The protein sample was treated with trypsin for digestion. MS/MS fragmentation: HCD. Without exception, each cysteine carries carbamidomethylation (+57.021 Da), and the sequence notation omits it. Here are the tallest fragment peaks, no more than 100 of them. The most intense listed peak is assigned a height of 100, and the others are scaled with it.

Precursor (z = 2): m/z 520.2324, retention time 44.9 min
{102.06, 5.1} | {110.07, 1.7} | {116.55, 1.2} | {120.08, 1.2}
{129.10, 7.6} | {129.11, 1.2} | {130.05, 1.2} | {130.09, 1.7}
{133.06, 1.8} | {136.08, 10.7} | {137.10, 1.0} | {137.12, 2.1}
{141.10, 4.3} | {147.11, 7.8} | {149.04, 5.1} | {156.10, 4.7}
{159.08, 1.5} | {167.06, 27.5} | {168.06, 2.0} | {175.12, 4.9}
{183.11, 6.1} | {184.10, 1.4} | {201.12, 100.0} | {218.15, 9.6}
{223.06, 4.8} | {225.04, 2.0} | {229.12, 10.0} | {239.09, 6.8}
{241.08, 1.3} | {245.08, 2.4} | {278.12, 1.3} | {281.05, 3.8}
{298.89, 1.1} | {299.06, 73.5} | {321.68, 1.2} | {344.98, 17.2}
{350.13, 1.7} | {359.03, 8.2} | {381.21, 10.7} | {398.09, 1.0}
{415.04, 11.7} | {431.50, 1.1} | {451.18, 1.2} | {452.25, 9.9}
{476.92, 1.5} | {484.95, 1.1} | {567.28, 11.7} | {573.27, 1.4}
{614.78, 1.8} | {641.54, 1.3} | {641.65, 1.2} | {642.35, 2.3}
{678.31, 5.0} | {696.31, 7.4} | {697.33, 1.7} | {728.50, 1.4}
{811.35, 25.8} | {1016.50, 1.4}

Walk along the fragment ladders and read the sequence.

In neutral form, the 2+ precursor at m/z 520.2324 has a mass of 1038.450 Da.

y series, read from the C-terminus, starting from water plus a proton (19.018):
y1 147.11: +128.09 = K
y2 218.15: +71.04 = A
y3 381.21: +163.06 = Y
y4 452.25: +71.04 = A
y5 567.28: +115.03 = maybe D
y6 696.31: +129.03 = E
y7 811.35: +115.04 = D
From the final y ion to the whole peptide (MH+): 228.11 = a mass that would fit D + L/I, or E + V, or M + P

What the steps support is (228.11 Da)DE(115.03 Da)AYAK; they leave the rest open.

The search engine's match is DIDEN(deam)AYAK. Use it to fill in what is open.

DI weighs 228.111, for the gap of 228.11.
N(deam) weighs 115.027, for the gap of 115.03.
Its calculated mass is 1038.451 Da, and the precursor gives 1038.450.

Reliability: near certain
Marked peaks:
102.06,imm. E
129.10,y1-H2O
130.09,y1-NH3
136.08,imm. Y
147.11,y1
201.12,a2
218.15,y2
229.12,b2
245.08,int(DE)
350.13,int(N(deam)AY)
381.21,y3
452.25,y4
567.28,y5
678.31,y6-H2O
696.31,y6
811.35,y7